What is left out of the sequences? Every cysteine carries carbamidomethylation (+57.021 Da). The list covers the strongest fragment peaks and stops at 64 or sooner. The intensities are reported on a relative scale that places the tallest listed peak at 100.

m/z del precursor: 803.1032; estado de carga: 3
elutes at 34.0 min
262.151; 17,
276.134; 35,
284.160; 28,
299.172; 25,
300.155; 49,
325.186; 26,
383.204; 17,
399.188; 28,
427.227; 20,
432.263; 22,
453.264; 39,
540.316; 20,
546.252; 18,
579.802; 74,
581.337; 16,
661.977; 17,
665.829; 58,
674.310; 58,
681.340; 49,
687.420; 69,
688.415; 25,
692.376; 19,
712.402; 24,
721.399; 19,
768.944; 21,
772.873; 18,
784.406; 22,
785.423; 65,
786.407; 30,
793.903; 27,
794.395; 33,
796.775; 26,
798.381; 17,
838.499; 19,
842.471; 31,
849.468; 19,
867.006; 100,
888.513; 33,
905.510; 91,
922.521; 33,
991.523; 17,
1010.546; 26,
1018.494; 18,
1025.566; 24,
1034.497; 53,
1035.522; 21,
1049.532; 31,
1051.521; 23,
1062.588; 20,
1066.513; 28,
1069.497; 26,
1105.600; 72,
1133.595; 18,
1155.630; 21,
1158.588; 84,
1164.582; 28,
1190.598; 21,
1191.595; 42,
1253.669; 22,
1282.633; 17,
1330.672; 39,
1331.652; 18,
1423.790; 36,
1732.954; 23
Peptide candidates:
#1 PVSDFQPVIGLEVHAQLLTQSK selected as M+1, 0.90
Monoisotopic mass: 2405.2955 Da
Intensity explained: 30%
Backbone bonds with an ion: 10 of 21
Observed mass: 2406.288 Da (M+1 peak)
Labelled peaks: 284.160 (b3); 300.155 (GLE internal); 325.186 (QPV internal); 399.188 (b4); 546.252 (b5); 674.310 (b6); 712.402 (y13²⁺); 768.944 (y14²⁺); 786.407 (b15-H2O²⁺); 796.775 (p-H2O³⁺); 867.006 (y16²⁺); 888.513 (y8); 922.521 (y17-NH3²⁺); 1025.566 (y9); 1105.600 (y20²⁺); 1253.669 (y11); 1423.790 (y13)

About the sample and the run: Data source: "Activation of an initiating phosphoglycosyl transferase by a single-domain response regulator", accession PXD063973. The analysed material came from Myxococcus xanthus DK 1622. Sample details: strain: DK1622 background; material: cells. Enzymatic digestion was performed using trypsin. Run on Orbitrap Exploris 480, fragmented with HCD.